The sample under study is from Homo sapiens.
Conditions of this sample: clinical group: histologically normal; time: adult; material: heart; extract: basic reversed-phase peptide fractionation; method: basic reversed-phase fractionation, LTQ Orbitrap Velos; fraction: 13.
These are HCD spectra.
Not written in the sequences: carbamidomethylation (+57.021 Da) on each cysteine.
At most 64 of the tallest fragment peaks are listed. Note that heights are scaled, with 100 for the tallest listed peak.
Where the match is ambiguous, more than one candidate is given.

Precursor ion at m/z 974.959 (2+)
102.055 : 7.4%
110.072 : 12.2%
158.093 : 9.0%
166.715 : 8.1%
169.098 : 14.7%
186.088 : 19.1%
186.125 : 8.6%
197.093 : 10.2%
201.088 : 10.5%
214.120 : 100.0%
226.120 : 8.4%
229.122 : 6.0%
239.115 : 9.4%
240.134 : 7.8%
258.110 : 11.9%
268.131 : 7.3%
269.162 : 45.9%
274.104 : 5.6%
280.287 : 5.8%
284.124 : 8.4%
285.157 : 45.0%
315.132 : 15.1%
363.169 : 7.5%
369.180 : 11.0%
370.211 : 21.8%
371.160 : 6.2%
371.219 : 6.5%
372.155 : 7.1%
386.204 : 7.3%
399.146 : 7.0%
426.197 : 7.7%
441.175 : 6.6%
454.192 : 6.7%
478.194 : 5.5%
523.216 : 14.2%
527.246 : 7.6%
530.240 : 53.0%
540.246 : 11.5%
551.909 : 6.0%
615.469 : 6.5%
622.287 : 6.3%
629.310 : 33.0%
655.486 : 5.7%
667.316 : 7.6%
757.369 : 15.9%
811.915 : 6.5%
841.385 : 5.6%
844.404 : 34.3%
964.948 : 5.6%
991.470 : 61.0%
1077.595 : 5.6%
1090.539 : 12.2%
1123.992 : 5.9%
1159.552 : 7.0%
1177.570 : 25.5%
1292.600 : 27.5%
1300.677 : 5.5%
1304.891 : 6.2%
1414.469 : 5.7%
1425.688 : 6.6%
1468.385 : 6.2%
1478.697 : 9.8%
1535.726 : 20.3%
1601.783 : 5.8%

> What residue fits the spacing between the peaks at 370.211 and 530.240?
A residue mass of 160.031, that of cysteine (C) with carbamidomethylation, matches the observed gap of 160.029.

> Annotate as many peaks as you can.
- 214.120: b2
- 991.470: y8
- 530.240: y4
- 269.162: y2
- 285.157: b3
- 844.404: y7
- 629.310: y5
- 1292.600: y11
- 1177.570: y10
- 370.211: y3
- 1535.726: y14
- 186.088: internal NA
- 757.369: y6
- 315.132: internal NAE
- 110.072: imm H
- 1090.539: y9
- 258.110: internal AEG
- 540.246: b6-H2O
- 201.088: internal AE
- 197.093: b2-NH3
- 1478.697: y13
- 239.115: internal TH
- 158.093: internal NA-CO
- 186.125: a2
- 363.169: internal FSQ
- 102.055: imm E
- 268.131: b3-NH3
- 372.155: internal NAEG
- 1159.552: y10-H2O
- 399.146: internal CTH
- 454.192: b5-NH3
- 274.104: internal EGS

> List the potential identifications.
VNAEGSVDSVFSQVCTHL, 99%

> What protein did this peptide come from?
Adenylate kinase isoenzyme 1 (AK1, P00568), residues 173 to 190.

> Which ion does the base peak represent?
m/z 214.120 is identified as b2, representing the first 2 residues (VN), charge 1+.

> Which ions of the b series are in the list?
b2 and b3.

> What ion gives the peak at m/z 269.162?
It is y2 at m/z 269.162: the last 2 residues (HL), charge 1+.